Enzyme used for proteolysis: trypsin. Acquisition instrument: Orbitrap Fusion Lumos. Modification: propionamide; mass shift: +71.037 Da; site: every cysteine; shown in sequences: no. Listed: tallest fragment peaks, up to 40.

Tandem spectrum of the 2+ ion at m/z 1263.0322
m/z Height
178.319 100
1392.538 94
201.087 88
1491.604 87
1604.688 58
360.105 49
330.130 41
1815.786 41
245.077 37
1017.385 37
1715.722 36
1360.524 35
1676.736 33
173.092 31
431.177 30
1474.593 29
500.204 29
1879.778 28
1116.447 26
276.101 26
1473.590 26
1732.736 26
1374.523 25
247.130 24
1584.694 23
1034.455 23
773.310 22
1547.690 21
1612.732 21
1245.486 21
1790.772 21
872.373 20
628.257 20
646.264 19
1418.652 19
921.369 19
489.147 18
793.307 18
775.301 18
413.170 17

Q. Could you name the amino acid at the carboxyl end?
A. Leucine or isoleucine (L/I)

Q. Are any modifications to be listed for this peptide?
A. Yes. Reportable: oxidation on M7.

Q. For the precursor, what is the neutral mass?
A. A neutral mass of 2524.050 Da follows from (m/z − 1.00728) × 2.

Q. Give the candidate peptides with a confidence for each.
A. {"AEETSQM[Oxidation]QLVEREENDEDEDL": "99%"}

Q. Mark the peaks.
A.
173.092: a2+
201.087: b2+
245.077: internal DE
247.130: y2+
276.101: internal QM[Oxidation]
330.130: b3+
360.105: internal DED
413.170: b4-H2O+
431.177: b4+
489.147: internal DEDE
500.204: b5-H2O+
628.257: b6-H2O+
646.264: b6+
775.301: b7-H2O+
793.307: b7+
921.369: b8+
1034.455: b9+
1245.486: y10-H2O+
1374.523: y11-H2O+
1392.538: y11+
1418.652: b12+
1473.590: y12-H2O+
1474.593: y12-NH3+
1491.604: y12+
1547.690: b13+
1604.688: y13+
1612.732: b14-CH4SO+
1676.736: b14+
1715.722: y14-NH3+
1732.736: y14+
1790.772: b15+
1815.786: y15-CH4SO+
1879.778: y15+

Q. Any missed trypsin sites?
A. Missed sites: 1, after R12.

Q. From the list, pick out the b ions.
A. b2, b3, b4, b6, b7, b8, b9, b12, b13, b14 and b15.

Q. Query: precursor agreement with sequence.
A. Theory gives m/z 1263.0270; the error is then +4.1 ppm.